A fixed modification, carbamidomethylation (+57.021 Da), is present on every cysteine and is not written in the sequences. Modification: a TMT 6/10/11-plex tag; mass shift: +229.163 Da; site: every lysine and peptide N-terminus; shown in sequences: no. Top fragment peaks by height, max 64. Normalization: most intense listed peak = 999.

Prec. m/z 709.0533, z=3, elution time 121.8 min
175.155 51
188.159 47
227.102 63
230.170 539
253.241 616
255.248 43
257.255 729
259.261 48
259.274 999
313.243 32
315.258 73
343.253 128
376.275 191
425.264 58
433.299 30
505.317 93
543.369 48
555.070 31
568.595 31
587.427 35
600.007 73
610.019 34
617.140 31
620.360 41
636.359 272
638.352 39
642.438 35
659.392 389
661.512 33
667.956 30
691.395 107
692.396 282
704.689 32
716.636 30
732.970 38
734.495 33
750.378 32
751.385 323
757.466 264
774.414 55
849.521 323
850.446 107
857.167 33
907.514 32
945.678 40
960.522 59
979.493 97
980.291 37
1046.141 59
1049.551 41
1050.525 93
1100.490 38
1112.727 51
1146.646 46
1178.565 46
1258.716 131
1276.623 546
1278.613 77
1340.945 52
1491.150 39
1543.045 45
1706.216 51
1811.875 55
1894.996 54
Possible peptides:
#1 KFDPEAEVDMEK [0.99]
Precursor mass error: -0.0 ppm
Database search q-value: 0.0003
From protein: Dimethylargininase (MGAL_10B057303, A0A8B6D255)
Peak assignments:
whole tag	230.170
y1	376.275
b3++	425.264
y2	505.317
b1	587.427
y3	636.359
b7++	638.352
b2	734.495
y4	751.385
b3	849.521
y5	850.446
y6	979.493
y7	1050.525
b6	1146.646
y9	1276.623

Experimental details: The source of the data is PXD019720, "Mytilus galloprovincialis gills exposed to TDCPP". The sample under study is from Mytilus galloprovincialis. The sample: run type: fraction series; material: gills; mixed conditions: control, solvent control (acetone) and TDCPP 10 µg/L at 7 and 28 days; extract: high pH reversed-phase peptide fraction; fraction: fraction 4. The digestion used trypsin. Spectra were acquired on LTQ Orbitrap Elite.